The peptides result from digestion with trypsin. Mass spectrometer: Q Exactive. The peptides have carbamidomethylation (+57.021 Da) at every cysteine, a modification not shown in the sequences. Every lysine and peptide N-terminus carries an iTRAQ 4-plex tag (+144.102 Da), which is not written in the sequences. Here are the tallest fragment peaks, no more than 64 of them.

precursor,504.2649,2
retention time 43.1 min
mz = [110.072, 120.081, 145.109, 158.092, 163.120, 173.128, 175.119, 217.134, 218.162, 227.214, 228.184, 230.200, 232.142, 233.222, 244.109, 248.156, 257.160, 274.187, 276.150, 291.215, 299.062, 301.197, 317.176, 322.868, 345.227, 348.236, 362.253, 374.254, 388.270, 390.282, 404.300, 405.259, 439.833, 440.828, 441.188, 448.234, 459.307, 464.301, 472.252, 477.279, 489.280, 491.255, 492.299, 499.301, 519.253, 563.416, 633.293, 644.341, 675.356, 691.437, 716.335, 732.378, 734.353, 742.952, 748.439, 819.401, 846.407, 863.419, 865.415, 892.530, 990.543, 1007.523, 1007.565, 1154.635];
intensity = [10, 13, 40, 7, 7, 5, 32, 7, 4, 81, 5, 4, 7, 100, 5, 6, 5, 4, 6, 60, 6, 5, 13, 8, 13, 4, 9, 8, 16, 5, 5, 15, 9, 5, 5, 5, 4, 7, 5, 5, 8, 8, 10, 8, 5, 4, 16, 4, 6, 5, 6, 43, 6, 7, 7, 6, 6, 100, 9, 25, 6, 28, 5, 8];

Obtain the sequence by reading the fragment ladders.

The precursor at m/z 504.2649 with charge 2+ has a neutral mass of 1006.515 Da.

Stepping through the y ions from the C-terminus, beginning from water plus a proton (19.018):
y1 175.119: +156.101 = R
y2 274.187: +99.068 = V
y4 489.280: +215.093 = perhaps N + T, or Q + S (order unknown)
y5 675.356: +186.076 = W
y6 732.378: +57.022 = G
From: last y ion; to: whole peptide (MH+); difference: 275.14 = M with the terminal +144.10

The b series goes from the N-terminus, and its starting value is a proton (1.007):
b1 276.150: +275.143 = M with the terminal +144.10
b3 519.253: +243.103 = perhaps D + Q, or E + N, or G + W (order unknown)
b4 633.293: +114.040 = N
b5 734.353: +101.060 = T
Remainder from the last b ion to MH+ minus water: 255.16 = perhaps R + V (order unknown)

Match = MGWNTVR, mass (calc.) = 1006.514 Da.

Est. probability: 99%
Assignments: tag ion 145.11, y(1)-NH3 158.09, y(1) 175.12, a(1) 248.16, y(2)-NH3 257.16, y(2) 274.19, b(1) 276.15, y(4)-NH3 472.25, y(4) 489.28, a(3) 491.26, b(3) 519.25, b(4) 633.29, y(5) 675.36, b(5)-H2O 716.34, y(6) 732.38, b(5) 734.35, parent 1007.52